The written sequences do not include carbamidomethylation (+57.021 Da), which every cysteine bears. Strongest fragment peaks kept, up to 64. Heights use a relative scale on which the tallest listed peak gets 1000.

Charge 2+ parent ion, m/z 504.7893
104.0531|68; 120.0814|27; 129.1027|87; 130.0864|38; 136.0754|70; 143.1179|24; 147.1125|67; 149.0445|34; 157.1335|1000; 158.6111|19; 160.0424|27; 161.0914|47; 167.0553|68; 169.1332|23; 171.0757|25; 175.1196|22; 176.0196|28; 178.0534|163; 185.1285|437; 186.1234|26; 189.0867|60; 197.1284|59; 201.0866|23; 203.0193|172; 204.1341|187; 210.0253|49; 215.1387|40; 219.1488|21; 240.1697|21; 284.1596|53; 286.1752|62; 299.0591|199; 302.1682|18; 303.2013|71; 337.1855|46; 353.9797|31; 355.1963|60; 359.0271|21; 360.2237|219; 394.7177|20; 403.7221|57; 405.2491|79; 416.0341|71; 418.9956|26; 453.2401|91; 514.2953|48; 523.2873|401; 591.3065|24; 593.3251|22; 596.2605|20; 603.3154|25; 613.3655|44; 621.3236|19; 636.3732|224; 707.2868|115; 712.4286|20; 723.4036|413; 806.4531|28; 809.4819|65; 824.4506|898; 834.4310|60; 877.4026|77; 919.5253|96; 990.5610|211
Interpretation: ALTSIYGVGK (confidence 99%)
Mods: none; Elemental formula: C46H77N11O14; Intensity explained: 69%; Backbone bonds with an ion: 8 of 9; Protein match: Small ribosomal subunit protein uS13 (rpsM, P0A7T1); Position in protein: 18-27; Taxon: Escherichia coli; Measured neutral mass: 1007.564 Da
Marked peaks:
104.0531|68 unknown; 120.0814|27 unknown; 129.1027|87 y1-H2O; 130.0864|38 y1-NH3; 136.0754|70 imm(Y); 143.1179|24 unknown; 147.1125|67 y1; 149.0445|34 unknown; 157.1335|1000 a2; 158.6111|19 unknown; 160.0424|27 unknown; 161.0914|47 internal TS-CO; 167.0553|68 unknown; 169.1332|23 unknown; 171.0757|25 internal TS-H2O; 175.1196|22 unknown; 176.0196|28 unknown; 178.0534|163 unknown; 185.1285|437 b2; 186.1234|26 y2-H2O; 189.0867|60 internal TS; 197.1284|59 internal LT-H2O; 201.0866|23 unknown; 203.0193|172 unknown; 204.1341|187 y2; 210.0253|49 unknown; 215.1387|40 internal LT; 219.1488|21 unknown; 240.1697|21 unknown; 284.1596|53 internal LTS-H2O; 286.1752|62 b3; 299.0591|199 unknown; 302.1682|18 internal LTS; 303.2013|71 y3; 337.1855|46 unknown; 353.9797|31 unknown; 355.1963|60 b4-H2O; 359.0271|21 unknown; 360.2237|219 y4; 394.7177|20 unknown; 403.7221|57 y8-H2O 2+; 405.2491|79 unknown; 416.0341|71 unknown; 418.9956|26 unknown; 453.2401|91 unknown; 514.2953|48 unknown; 523.2873|401 y5; 591.3065|24 unknown; 593.3251|22 unknown; 596.2605|20 unknown; 603.3154|25 unknown; 613.3655|44 unknown; 621.3236|19 unknown; 636.3732|224 y6; 707.2868|115 unknown; 712.4286|20 unknown; 723.4036|413 y7; 806.4531|28 unknown; 809.4819|65 unknown; 824.4506|898 y8; 834.4310|60 unknown; 877.4026|77 unknown; 919.5253|96 y9-H2O; 990.5610|211 unknown

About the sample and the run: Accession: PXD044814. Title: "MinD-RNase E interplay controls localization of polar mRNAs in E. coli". Sample source (organism): Escherichia coli. Minicells purified and lysed; anti-GFP pull-down of MS2-GFP-bound mRNA-protein complexes; on-bead trypsin digestion, C18 stage tips; nano-UPLC (Easy-nLC1000) 240-min gradient on Q Exactive Plus, HCD; MaxQuant/Perseus analysis. Recorded for this sample: strain: chi1488 (minicell-producing); material: minicells (cell poles); extract: anti-GFP pull-down of MS2-GFP-bound RNA, on-bead tryptic digest. Proteins were subjected to digestion with trypsin. The instrument in this experiment was Q Exactive Plus. Fragment m/z values are singly charged equivalents where a charge could be assigned, and as recorded otherwise.